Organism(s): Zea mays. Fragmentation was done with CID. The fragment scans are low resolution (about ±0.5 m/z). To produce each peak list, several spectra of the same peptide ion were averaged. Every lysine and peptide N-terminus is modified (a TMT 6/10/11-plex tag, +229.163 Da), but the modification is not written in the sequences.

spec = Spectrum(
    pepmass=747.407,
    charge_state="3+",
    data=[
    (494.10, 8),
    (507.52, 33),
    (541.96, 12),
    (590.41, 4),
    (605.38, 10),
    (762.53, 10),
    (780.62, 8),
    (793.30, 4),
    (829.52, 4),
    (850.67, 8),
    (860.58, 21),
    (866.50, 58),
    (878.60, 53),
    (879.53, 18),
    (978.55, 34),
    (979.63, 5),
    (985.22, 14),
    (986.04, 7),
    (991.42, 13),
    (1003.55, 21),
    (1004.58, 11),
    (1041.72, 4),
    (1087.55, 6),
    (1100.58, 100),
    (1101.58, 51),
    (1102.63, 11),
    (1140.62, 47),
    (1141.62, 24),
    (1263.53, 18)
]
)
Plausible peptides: {"VLYSSVVYPHNYGFIPR": "90%"}
PTMs: only the fixed ones; Formula: C105[13C]4H159N24[15N]O26; Monoisotopic mass: 2239.1993 Da; Matched intensity: 73%; Stretches of unproven order: V1-Y3, S4-V6, N11-I15, P16-R17
Peaks accounted for:
605.38,b3+
860.58,b6-H2O+
866.50,y7+
878.60,b6+
879.53,b6+ 13C
985.22,b15++
1003.55,y8+
1004.58,y8+ 13C
1100.58,y9+
1101.58,y9+ 13C
1140.62,b8+
1141.62,b8+ 13C
1263.53,y10+